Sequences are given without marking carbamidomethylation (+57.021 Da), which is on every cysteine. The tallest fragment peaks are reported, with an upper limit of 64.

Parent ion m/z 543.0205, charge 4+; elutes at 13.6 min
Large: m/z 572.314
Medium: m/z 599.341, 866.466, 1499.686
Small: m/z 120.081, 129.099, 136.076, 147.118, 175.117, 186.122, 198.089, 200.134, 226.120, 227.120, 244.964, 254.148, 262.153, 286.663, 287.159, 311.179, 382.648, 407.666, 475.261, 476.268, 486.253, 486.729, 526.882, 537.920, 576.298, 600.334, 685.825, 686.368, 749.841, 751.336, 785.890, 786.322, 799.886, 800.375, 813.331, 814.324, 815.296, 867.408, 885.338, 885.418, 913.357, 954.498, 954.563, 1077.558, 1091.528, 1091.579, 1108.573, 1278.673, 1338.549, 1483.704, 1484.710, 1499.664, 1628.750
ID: KLEDLSPSTHNM[Oxidation]EVPNVSR
ID confidence: 0.98
Other candidates: none in contention
Elemental formula: C90H149N27O33S; Calculated mass: 2168.0532 Da; Mass error: -0.1 ppm; Measured neutral mass: 2168.053 Da; Order taken from the database: K1-E3, P7-H10, N11-E13, N16-V17
Peak assignments: y1 (175.117), y2 (262.153), y4 (475.261), y5 (572.314), y5 2+ (286.663), y13 (1483.704), b3 2+ (186.122), b4 (486.253), b5 (599.341), b6 (686.368), b10 (1108.573), b13 2+ (749.841), b10-NH3 (1091.528), y13 isotope (1484.710)

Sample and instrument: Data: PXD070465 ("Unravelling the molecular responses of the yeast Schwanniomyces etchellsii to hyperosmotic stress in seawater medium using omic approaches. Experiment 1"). Sample details: organism: Schwanniomyces etchellsii; strain: CECT 11406; material: yeast cells. Proteolysis: trypsin. Note that the instrument was TripleTOF 6600+.